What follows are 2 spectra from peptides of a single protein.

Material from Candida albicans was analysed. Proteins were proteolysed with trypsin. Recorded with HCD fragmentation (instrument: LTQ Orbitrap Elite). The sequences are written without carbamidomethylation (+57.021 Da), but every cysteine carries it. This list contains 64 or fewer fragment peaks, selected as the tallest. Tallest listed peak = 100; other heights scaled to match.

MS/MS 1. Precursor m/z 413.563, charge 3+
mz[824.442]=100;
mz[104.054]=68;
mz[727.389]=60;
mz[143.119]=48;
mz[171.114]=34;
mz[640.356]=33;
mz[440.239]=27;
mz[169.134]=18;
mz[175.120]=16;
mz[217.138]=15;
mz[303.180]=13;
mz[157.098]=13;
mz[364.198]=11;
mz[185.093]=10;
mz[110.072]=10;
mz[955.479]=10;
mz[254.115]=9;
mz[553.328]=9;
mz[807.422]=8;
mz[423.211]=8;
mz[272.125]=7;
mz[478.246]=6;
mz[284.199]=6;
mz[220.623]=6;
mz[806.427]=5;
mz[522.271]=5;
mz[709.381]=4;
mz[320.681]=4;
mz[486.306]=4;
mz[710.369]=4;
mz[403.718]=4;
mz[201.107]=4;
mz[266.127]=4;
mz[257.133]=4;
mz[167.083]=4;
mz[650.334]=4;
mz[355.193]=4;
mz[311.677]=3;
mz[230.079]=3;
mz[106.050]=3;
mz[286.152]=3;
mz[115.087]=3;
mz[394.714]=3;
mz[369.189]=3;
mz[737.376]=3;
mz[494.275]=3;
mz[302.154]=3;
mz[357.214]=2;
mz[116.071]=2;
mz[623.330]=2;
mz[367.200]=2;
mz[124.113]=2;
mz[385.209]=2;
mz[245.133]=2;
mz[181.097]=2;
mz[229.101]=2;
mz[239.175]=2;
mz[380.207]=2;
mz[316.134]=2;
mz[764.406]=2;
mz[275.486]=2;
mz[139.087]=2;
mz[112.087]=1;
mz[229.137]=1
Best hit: IGIMPSSIHQR [99%]
Identified fragments:
mz[824.442]=100 (y7+);
mz[104.054]=68 (imm(M));
mz[727.389]=60 (y6+);
mz[143.119]=48 (a2+);
mz[171.114]=34 (b2+);
mz[640.356]=33 (y5+);
mz[440.239]=27 (y3+);
mz[169.134]=18 (?);
mz[175.120]=16 (y1+);
mz[217.138]=15 (int(IM-CO));
mz[303.180]=13 (y2+);
mz[157.098]=13 (int(PS-CO));
mz[364.198]=11 (y6++);
mz[185.093]=10 (int(PS));
mz[110.072]=10 (imm(H));
mz[955.479]=10 (y8+);
mz[254.115]=9 (int(PSS-H2O));
mz[553.328]=9 (y4+);
mz[807.422]=8 (y7-NH3+);
mz[423.211]=8 (y3-NH3+);
mz[272.125]=7 (int(PSS));
mz[478.246]=6 (y8++);
mz[284.199]=6 (b3+);
mz[220.623]=6 (y3++);
mz[806.427]=5 (y7-H2O+);
mz[522.271]=5 (int(PSSIH));
mz[709.381]=4 (y6-H2O+);
mz[320.681]=4 (y5++);
mz[486.306]=4 (?);
mz[710.369]=4 (?);
mz[403.718]=4 (y7-H2O++);
mz[201.107]=4 (int(MP-CO));
mz[266.127]=4 (int(HQ));
mz[257.133]=4 (?);
mz[167.083]=4 (int(PS-H2O));
mz[650.334]=4 (int(PSSIHQ));
mz[355.193]=4 (y6-H2O++);
mz[311.677]=3 (y5-H2O++);
mz[230.079]=3 (?);
mz[106.050]=3 (?);
mz[286.152]=3 (y2-NH3+);
mz[115.087]=3 (?);
mz[394.714]=3 (?);
mz[369.189]=3 (?);
mz[737.376]=3 (?);
mz[494.275]=3 (?);
mz[302.154]=3 (int(GIM));
mz[357.214]=2 (?);
mz[116.071]=2 (?);
mz[623.330]=2 (y5-NH3+);
mz[367.200]=2 (?);
mz[124.113]=2 (?);
mz[385.209]=2 (int(PSSI));
mz[245.133]=2 (int(IM));
mz[181.097]=2 (?);
mz[229.101]=2 (int(MP));
mz[239.175]=2 (?);
mz[380.207]=2 (?);
mz[316.134]=2 (int(MPS));
mz[764.406]=2 (?);
mz[275.486]=2 (?);
mz[139.087]=2 (?);
mz[112.087]=1 (imm(R-NH3));
mz[229.137]=1 (?)

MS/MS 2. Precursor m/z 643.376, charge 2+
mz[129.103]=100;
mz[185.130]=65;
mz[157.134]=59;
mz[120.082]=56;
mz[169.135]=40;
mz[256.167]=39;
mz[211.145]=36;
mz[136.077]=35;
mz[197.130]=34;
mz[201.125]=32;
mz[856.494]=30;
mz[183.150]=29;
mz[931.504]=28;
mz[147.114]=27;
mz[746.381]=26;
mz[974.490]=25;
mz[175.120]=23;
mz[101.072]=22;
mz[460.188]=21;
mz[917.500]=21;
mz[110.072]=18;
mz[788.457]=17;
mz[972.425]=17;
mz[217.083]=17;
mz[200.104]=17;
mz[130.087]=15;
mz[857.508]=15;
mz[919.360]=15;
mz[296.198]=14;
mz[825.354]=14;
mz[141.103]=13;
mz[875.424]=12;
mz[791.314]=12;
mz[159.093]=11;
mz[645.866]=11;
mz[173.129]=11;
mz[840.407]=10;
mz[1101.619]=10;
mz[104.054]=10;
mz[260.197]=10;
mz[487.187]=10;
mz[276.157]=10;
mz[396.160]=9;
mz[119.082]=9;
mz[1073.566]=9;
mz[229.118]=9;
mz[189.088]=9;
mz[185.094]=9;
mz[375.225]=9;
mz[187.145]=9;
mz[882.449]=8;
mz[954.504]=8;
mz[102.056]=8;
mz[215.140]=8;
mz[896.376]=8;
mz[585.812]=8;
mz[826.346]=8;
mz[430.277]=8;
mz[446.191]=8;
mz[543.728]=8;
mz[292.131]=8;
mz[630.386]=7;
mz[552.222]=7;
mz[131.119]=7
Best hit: IAALESAGVVVEK [99%]
Identified fragments:
mz[129.103]=100 (y1-H2O+);
mz[185.130]=65 (b2+);
mz[157.134]=59 (a2+);
mz[120.082]=56 (?);
mz[169.135]=40 (?);
mz[256.167]=39 (b3+);
mz[211.145]=36 (?);
mz[136.077]=35 (?);
mz[197.130]=34 (?);
mz[201.125]=32 (?);
mz[856.494]=30 (?);
mz[183.150]=29 (?);
mz[931.504]=28 (?);
mz[147.114]=27 (y1+);
mz[746.381]=26 (?);
mz[974.490]=25 (?);
mz[175.120]=23 (?);
mz[101.072]=22 (?);
mz[460.188]=21 (?);
mz[917.500]=21 (y9+);
mz[110.072]=18 (?);
mz[788.457]=17 (y8+);
mz[972.425]=17 (?);
mz[217.083]=17 (?);
mz[200.104]=17 (?);
mz[130.087]=15 (y1-NH3+);
mz[857.508]=15 (?);
mz[919.360]=15 (?);
mz[296.198]=14 (?);
mz[825.354]=14 (?);
mz[141.103]=13 (?);
mz[875.424]=12 (?);
mz[791.314]=12 (?);
mz[159.093]=11 (?);
mz[645.866]=11 (?);
mz[173.129]=11 (?);
mz[840.407]=10 (?);
mz[1101.619]=10 (y11+);
mz[104.054]=10 (?);
mz[260.197]=10 (?);
mz[487.187]=10 (?);
mz[276.157]=10 (y2+);
mz[396.160]=9 (?);
mz[119.082]=9 (?);
mz[1073.566]=9 (?);
mz[229.118]=9 (?);
mz[189.088]=9 (?);
mz[185.094]=9 (?);
mz[375.225]=9 (y3+);
mz[187.145]=9 (?);
mz[882.449]=8 (?);
mz[954.504]=8 (?);
mz[102.056]=8 (imm(E));
mz[215.140]=8 (?);
mz[896.376]=8 (?);
mz[585.812]=8 (?);
mz[826.346]=8 (?);
mz[430.277]=8 (?);
mz[446.191]=8 (?);
mz[543.728]=8 (?);
mz[292.131]=8 (?);
mz[630.386]=7 (y6+);
mz[552.222]=7 (?);
mz[131.119]=7 (?)
Probably co-isolated: IPVVEPEMEIK, charge 2, m/z 642.35; its peaks: b2+ (211.145), y2+ (260.197), y6+ (746.381), y7+ (875.424), y8+ (974.490), y9+ (1073.566)

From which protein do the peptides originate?
Succinate--CoA ligase [ADP-forming] subunit alpha, mitochondrial (LSC1, Q5A8X6).

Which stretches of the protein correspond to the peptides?
IGIMPSSIHQR (158-168), IAALESAGVVVEK (292-304).

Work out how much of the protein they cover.
24 of 323 residues; coverage 7%.